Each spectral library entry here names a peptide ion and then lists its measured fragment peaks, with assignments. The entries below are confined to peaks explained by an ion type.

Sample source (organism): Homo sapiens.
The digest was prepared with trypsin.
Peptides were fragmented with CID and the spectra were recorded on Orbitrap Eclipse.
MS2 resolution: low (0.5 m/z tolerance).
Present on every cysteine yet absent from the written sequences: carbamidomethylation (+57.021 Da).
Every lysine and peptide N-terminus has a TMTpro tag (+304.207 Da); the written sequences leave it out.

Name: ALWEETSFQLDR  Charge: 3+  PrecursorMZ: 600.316
290.14 12 y2
433.83 9 y7++
471.27 6 b2-H2O
489.40 20 b2 or y8-H2O++
508.84 16 b6-H2O++
517.72 29 b6++
531.31 20 y4
532.25 7 y4 M+1
552.51 100 b7-H2O++
561.61 33 b7++
626.02 46 b8-H2O++
675.41 20 b3
676.44 6 b3 M+1
678.37 42 y5
679.36 9 y5 M+1
755.53 40 b10++
765.39 26 y6
766.39 6 y6 M+1
804.45 16 b4
812.93 6 b11++
866.43 15 y7
933.48 10 b5
995.46 8 y8
Probability: 0.99

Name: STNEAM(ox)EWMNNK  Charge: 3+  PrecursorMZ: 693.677
405.82 6 y4++
451.31 26 y1
477.70 9 b6++
498.82 10 y5++
542.36 40 b7++
565.32 25 y2
566.32 7 y2 M+1
626.47 13 b8-H2O++
635.42 100 b8++
662.32 24 y3-NH3
663.39 8 y3-NH3 M+1
679.36 48 y3
680.34 13 y3 M+1
700.99 15 b9++
736.36 7 b4
793.38 16 y4-NH3
794.33 6 y4-NH3 M+1
807.40 9 b5
808.36 6 b5 M+1
810.41 19 y4
811.39 8 y4 M+1
815.03 34 b11++
954.34 13 b6
955.31 6 b6 M+1
1083.43 34 b7
1084.40 18 b7 M+1
1269.49 7 b8
Probability: 0.99

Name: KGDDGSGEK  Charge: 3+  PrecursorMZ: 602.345
369.21 6 b1++
451.31 11 y1
455.34 59 b3++
512.72 100 b4++
541.35 7 b5++
596.35 10 precursor-H2O+++
637.36 8 y3
677.95 16 b8++
724.37 4 y4
781.42 61 y5
782.42 14 y5 M+1
896.37 30 y6
897.38 8 y6 M+1
1024.54 6 b4
1068.43 6 y8
Probability: 0.99